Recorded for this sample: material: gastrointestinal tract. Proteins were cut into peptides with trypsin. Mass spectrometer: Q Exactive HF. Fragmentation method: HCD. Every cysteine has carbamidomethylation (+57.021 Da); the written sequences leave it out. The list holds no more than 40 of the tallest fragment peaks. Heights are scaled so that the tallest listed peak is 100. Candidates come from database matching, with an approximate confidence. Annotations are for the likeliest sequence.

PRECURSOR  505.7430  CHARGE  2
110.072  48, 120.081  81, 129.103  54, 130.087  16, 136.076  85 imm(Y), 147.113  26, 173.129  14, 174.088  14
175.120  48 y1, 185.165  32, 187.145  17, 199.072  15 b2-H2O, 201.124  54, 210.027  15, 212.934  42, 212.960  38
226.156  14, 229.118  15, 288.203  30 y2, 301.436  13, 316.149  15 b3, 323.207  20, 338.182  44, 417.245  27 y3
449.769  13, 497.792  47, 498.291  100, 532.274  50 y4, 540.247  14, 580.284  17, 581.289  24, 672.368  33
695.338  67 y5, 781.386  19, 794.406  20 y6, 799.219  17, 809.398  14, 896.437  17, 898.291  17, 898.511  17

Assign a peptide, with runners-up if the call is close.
{"ESVYDELR": "99%"}

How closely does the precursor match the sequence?
The deviation from the calculated m/z of 505.7431 is -0.2 ppm.